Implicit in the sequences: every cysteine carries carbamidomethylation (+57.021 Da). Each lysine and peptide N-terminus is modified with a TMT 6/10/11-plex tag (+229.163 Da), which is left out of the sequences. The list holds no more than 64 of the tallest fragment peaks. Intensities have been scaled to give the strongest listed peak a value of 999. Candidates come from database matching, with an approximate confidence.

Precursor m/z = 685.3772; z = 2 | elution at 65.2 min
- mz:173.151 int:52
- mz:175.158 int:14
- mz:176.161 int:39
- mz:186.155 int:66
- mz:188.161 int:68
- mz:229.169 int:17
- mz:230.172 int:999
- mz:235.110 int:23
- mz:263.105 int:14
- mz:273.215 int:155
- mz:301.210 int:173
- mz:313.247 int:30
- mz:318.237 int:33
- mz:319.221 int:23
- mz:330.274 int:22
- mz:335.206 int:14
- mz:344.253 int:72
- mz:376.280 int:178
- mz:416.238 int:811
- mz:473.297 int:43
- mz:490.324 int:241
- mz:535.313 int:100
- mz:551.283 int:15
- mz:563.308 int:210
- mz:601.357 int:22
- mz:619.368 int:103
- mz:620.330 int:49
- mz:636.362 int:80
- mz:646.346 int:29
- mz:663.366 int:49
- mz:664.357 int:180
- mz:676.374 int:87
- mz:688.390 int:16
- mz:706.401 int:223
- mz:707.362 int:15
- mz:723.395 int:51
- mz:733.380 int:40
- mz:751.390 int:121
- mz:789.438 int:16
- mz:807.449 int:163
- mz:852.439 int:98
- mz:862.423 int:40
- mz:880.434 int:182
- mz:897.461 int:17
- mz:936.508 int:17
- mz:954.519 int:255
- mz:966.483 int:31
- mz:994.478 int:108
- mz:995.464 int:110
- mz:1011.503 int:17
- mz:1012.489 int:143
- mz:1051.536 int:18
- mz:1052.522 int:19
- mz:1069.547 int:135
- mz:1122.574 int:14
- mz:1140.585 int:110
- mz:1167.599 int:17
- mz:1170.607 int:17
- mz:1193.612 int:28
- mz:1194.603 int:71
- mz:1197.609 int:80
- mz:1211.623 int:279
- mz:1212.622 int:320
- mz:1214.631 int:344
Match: ADFTSENK
Match confidence: confident
Other candidates: none found
Modified residues: only the fixed ones
Theoretical neutral mass: 1368.7291 Da
Precursor error: +7.8 ppm
Matched intensity: 70%
Cleavages seen: 7 of 7
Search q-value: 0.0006
Source protein: 4Fe-4S ferredoxin iron-sulfur binding domain protein (Dhaf_0259, B8G0Q8)
Location: 38-45
Organism: Desulfitobacterium hafniense
Measured neutral mass: 1368.740 Da
Termini: one end was not made by the enzyme
Residues the ladder does not order: none
Peak assignments:
230.172 → intact tag
235.110 → int(DF-CO)
263.105 → int(DF)
273.215 → a1
301.210 → b1
376.280 → y1
416.238 → b2
473.297 → y2-NH3
490.324 → y2
535.313 → a3
563.308 → b3
601.357 → y3-H2O
619.368 → y3
636.362 → a4
646.346 → b4-H2O
664.357 → b4
676.374 → prec-H2O++
688.390 → y4-H2O
706.401 → y4
723.395 → a5
733.380 → b5-H2O
751.390 → b5
789.438 → y5-H2O
807.449 → y5
852.439 → a6
862.423 → b6-H2O
880.434 → b6
936.508 → y6-H2O
954.519 → y6
966.483 → a7
994.478 → b7
1051.536 → y7-H2O
1052.522 → y7-NH3
1069.547 → y7

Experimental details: Sample species: Desulfitobacterium hafniense DCB-2. Sample conditions: strain: DCB-2; material: cells; extract: OFF-Gel peptide fraction; fraction: 01. Protease: trypsin. Acquisition: HCD on Orbitrap Fusion Lumos.